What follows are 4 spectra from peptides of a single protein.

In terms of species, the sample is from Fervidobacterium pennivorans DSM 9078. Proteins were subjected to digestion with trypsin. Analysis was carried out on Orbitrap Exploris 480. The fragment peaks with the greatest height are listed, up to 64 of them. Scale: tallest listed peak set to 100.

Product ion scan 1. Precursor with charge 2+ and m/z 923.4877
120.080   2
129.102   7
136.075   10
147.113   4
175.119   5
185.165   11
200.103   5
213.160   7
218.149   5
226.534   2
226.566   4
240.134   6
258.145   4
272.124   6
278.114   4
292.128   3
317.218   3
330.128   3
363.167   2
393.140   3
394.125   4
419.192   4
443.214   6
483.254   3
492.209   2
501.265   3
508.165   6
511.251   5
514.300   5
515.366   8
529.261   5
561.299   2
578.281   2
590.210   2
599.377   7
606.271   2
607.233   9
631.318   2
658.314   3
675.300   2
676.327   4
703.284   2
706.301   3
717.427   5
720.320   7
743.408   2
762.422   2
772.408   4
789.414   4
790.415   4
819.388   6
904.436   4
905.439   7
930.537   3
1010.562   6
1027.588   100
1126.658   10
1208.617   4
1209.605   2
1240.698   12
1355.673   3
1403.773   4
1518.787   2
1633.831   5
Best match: IVDDYNVPNVSDKIVR 0.99
Identified fragments:
* 136.075 = Y immonium
* 175.119 = y1
* 185.165 = a2
* 213.160 = b2
* 278.114 = YN internal
* 330.128 = VDD internal
* 393.140 = DYN internal
* 394.125 = DDY internal
* 443.214 = b4
* 492.209 = DYNV internal
* 508.165 = DDYN internal
* 514.300 = y9++
* 515.366 = y4
* 578.281 = a5
* 606.271 = b5
* 717.427 = y6
* 720.320 = b6
* 819.388 = b7
* 930.537 = y8
* 1010.562 = y9-NH3
* 1027.588 = y9
* 1126.658 = y10
* 1240.698 = y11
* 1403.773 = y12
* 1518.787 = y13
* 1633.831 = y14

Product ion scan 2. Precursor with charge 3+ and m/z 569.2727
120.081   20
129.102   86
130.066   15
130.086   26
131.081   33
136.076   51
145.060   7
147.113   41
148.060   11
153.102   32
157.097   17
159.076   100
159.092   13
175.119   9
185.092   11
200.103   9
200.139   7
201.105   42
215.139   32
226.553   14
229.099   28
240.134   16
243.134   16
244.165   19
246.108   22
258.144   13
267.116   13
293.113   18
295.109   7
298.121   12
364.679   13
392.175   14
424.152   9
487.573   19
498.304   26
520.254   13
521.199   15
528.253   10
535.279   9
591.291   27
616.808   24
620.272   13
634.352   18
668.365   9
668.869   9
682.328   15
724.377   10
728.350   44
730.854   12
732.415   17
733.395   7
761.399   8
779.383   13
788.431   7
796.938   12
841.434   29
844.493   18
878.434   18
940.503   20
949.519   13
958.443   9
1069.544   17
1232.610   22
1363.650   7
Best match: TGSPMYEVIHANMQK 0.99
Identified fragments:
* 129.102 = y1-H2O
* 130.086 = y1-NH3
* 131.081 = a2
* 136.076 = Y immonium
* 145.060 = GS internal
* 147.113 = y1
* 157.097 = SP-CO internal
* 159.076 = b2
* 185.092 = SP internal
* 201.105 = PM-CO internal
* 229.099 = PM internal
* 246.108 = b3
* 258.144 = y2-NH3
* 267.116 = MY-CO internal
* 293.113 = YE internal
* 295.109 = MY internal
* 364.679 = y6++
* 424.152 = MYE internal
* 487.573 = y12+++
* 520.254 = y4
* 535.279 = y9++
* 591.291 = y5
* 616.808 = y10++
* 620.272 = PMYEV internal
* 682.328 = y11++
* 728.350 = y6
* 730.854 = y12++
* 841.434 = y7
* 940.503 = y8
* 1069.544 = y9
* 1232.610 = y10
* 1363.650 = y11

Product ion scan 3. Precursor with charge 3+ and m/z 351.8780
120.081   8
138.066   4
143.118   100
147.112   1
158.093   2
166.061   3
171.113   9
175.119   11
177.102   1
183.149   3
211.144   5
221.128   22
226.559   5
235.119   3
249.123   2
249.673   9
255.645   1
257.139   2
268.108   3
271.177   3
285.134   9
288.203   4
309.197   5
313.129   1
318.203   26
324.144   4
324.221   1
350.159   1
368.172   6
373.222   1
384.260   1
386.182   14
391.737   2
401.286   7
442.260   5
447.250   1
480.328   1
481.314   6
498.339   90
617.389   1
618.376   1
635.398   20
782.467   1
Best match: GITFHPLIR 0.99
Identified fragments:
* 120.081 = F immonium
* 143.118 = a2
* 158.093 = y1-NH3
* 171.113 = b2
* 175.119 = y1
* 183.149 = PL-CO internal
* 211.144 = PL internal
* 221.128 = TF-CO internal
* 235.119 = HP internal
* 249.123 = TF internal
* 249.673 = y4++
* 257.139 = FH-CO internal
* 271.177 = y2-NH3
* 285.134 = FH internal
* 288.203 = y2
* 318.203 = y5++
* 368.172 = TFH-H2O internal
* 384.260 = y3-NH3
* 386.182 = TFH internal
* 391.737 = y6++
* 401.286 = y3
* 442.260 = y7++
* 480.328 = y4-H2O
* 481.314 = y4-NH3
* 498.339 = y4
* 618.376 = y5-NH3
* 635.398 = y5
* 782.467 = y6

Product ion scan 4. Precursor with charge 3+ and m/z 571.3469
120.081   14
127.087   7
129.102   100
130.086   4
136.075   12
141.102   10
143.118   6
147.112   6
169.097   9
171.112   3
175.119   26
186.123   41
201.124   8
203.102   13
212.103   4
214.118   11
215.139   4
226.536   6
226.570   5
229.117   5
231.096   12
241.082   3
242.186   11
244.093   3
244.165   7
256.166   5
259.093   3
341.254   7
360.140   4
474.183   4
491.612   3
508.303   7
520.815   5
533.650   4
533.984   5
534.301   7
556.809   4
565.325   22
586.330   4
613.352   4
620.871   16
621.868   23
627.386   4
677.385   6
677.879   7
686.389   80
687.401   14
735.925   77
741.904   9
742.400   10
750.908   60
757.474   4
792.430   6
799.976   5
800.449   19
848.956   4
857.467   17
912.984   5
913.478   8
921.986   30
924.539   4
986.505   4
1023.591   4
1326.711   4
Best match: LKVMTVVGTRPEIIR 0.99
Identified fragments:
* 175.119 = y1
* 242.186 = b2
* 256.166 = VVG internal
* 341.254 = b3
* 520.815 = y9++
* 533.650 = y14+++
* 533.984 = y14+++ M+1
* 620.871 = y11++
* 627.386 = y5
* 677.385 = y12-H2O++
* 677.879 = y12-NH3++
* 686.389 = y12++
* 735.925 = y13++
* 799.976 = y14++
* 1023.591 = y9-NH3

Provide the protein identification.
UDP-N-acetylglucosamine 2-epimerase (Ferpe_0106, H9U9S5).

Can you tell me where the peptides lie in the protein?
LKVMTVVGTRPEIIR (4-18), TGSPMYEVIHANMQK (170-184), GITFHPLIR (252-260), IVDDYNVPNVSDKIVR (343-358).

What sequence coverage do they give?
55 of 375 residues (15%).